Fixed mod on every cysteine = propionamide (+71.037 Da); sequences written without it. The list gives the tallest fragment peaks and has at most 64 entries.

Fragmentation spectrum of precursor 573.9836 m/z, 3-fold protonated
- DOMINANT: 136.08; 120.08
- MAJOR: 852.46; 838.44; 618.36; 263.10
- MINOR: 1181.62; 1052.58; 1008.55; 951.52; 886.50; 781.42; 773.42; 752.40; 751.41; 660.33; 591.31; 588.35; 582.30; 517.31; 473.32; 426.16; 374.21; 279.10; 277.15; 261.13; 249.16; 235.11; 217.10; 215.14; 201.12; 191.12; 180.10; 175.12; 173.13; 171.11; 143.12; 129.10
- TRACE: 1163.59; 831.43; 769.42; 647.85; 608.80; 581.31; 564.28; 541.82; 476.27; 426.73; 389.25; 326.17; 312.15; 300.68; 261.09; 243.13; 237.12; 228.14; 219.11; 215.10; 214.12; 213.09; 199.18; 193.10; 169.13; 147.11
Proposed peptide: VNNASLIGLGYTQTLR (confidence 0.99)
Mods: none | Elemental formula: C75H126N22O24 | Error: -1.5 ppm | Share of listed intensity explained: 36% | Backbone bonds with an ion: 9 of 15 | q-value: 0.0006
Assigned peaks: imm(Y) (136.08), y1 (175.12), b2 (214.12), GLG internal (228.14), y5-H2O^2+ (300.68), y3 (389.25), y8^2+ (476.27), y4 (517.31), b6-H2O (581.31), y5 (618.36), b8-H2O (751.41), b8-NH3 (752.40), b8 (769.42), y6 (781.42), y7 (838.44), y8 (951.52), y9 (1008.55)

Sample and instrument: Source species: Bos taurus. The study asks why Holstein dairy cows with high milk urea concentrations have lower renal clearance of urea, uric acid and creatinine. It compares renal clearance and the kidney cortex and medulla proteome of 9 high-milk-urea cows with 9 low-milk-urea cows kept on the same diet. Sample details: strain: German Holstein; material: kidney cortex and medulla; medium: total mixed ration, 15% crude protein. Cleaved with trypsin. The data come from Q Exactive HF.